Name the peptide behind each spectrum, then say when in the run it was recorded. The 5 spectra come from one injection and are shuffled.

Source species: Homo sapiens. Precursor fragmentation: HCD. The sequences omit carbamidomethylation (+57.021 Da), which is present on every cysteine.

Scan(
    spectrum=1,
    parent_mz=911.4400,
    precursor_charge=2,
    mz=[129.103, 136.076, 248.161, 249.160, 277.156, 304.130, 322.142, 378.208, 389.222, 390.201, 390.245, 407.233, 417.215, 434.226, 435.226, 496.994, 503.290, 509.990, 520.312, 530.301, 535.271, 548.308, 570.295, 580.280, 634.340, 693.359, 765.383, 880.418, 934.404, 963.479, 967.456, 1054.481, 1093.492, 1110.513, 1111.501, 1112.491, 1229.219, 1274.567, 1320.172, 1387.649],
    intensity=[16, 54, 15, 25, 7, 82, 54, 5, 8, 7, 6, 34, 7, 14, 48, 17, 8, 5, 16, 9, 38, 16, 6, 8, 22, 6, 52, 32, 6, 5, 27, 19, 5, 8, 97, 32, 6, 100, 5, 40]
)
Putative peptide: GTYILYGSSN[+0.9840]MVTGETK (99%)
Fragment matches:
1274.567 y12
1111.501 y11
304.130 b3-H2O
322.142 b3
136.076 imm(Y)
765.383 y7
435.226 b4
1387.649 y13
535.271 y5
407.233 a4
880.418 y8
967.456 y9
249.160 int YI-CO
634.340 y6
1054.481 y10
548.308 b5
129.103 y1-H2O
520.312 a5
248.161 y2
434.226 y4
530.301 b5-H2O
417.215 b4-H2O
277.156 int YI
693.359 b6-H2O
1093.492 y11-H2O
Eluted at 43.4 min

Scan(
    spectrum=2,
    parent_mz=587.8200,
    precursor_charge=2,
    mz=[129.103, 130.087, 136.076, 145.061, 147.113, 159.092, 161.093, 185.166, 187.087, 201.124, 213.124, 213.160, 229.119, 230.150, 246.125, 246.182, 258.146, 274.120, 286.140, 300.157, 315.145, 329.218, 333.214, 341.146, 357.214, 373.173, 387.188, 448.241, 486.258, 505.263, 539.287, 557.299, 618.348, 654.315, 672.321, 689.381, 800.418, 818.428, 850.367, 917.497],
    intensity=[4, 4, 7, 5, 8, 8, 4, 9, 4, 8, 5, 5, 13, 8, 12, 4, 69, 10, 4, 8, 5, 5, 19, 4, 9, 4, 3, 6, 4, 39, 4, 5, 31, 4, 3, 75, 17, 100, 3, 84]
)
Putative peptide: SGIVEALGDSVK (99%)
Fragment matches:
818.428 y8
917.497 y9
689.381 y7
258.146 b3
505.263 y5
618.348 y6
333.214 y3
800.418 y8-H2O
229.119 int VE
357.214 b4
185.166 int IV-CO
201.124 int VE-CO
147.113 y1
230.150 a3
300.157 int VEA
448.241 y4
557.299 b6
329.218 a4
145.061 b2
213.160 int IV
129.103 y1-H2O
130.087 y1-NH3
539.287 b6-H2O
486.258 b5
373.173 int LGDS
246.182 y2
286.140 int LGD
Eluted at 43.1 min

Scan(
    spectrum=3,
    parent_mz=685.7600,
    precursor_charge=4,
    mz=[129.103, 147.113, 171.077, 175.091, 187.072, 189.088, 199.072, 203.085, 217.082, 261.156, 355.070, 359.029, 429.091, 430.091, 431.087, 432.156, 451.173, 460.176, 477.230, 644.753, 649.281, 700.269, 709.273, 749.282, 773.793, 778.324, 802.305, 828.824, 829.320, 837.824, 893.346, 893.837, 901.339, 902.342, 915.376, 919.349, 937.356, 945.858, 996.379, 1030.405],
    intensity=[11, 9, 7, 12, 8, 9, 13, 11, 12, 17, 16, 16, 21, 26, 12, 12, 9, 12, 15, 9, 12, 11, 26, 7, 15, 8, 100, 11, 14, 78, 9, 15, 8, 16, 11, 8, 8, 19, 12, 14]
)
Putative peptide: MANDSTETSEAGEEEEDHEGDSENK (90%)
Fragment matches:
802.305 y14++
837.824 y15++
709.273 y12++
945.858 y17++
261.156 y2
902.342 y16++
477.230 y4
773.793 y13++
893.837 y16-NH3++
1030.405 y9
829.320 y15-H2O++ iso1
199.072 int SE-H2O
432.156 b4
175.091 a2
996.379 y18++
649.281 y6
217.082 int SE
915.376 y8
203.085 b2
828.824 y15-H2O++
129.103 y1-H2O
700.269 y12-H2O++
147.113 y1
893.346 y16-H2O++
189.088 int ST
644.753 y11++
919.349 b9-H2O
187.072 int GE
778.324 y7
937.356 b9
749.282 b7
171.077 int ST-H2O
Eluted at 23.0 min

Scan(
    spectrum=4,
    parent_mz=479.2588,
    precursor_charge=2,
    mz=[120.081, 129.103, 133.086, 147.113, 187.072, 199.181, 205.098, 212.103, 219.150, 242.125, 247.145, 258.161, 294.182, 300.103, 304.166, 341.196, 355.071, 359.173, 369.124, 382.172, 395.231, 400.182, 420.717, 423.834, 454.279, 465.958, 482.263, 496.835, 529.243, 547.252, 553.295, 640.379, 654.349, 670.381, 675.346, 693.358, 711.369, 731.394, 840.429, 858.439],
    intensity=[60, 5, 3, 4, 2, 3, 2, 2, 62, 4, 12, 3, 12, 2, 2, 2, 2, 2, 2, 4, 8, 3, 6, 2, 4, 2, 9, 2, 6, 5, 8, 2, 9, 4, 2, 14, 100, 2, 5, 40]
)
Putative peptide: VFGTASTFK (99%)
Fragment matches:
711.369 y7
219.150 a2
120.081 imm(F)
858.439 y8
693.358 y7-H2O
247.145 b2
294.182 y2
482.263 y4
654.349 y6
395.231 y3
553.295 y5
420.717 y8-H2O++
840.429 y8-H2O
129.103 y1-H2O
147.113 y1
304.166 b3
205.098 int FG
Eluted at 33.6 min

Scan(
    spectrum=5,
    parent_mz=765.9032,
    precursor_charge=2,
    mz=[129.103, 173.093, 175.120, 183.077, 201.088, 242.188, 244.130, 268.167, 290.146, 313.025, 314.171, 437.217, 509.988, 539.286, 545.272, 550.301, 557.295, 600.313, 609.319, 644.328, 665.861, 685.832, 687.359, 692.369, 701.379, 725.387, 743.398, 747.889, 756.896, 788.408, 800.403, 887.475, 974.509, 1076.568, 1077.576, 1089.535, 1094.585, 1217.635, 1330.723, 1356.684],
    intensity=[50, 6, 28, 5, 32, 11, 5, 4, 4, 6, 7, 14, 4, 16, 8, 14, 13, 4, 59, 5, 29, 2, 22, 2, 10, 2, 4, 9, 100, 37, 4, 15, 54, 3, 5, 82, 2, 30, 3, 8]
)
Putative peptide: EAIKDSVTHLFDR (99%)
Fragment matches:
756.896 precursor-H2O++
1089.535 y9
609.319 y10++
974.509 y8
788.408 y6
201.088 b2
1217.635 y10
665.861 y11++
175.120 y1
687.359 y5
539.286 b5-H2O
887.475 y7
437.217 y3
550.301 y4
557.295 b5
242.188 int IK
701.379 y12++
1356.684 b12
545.272 y9++
314.171 b3
173.093 a2
244.130 int KD
183.077 b2-H2O
644.328 b6
600.313 y10-H2O++
290.146 y2
743.398 b7
1330.723 y11
1076.568 b10-H2O
1094.585 b10
725.387 b7-H2O
692.369 y12-H2O++
Eluted at 43.8 min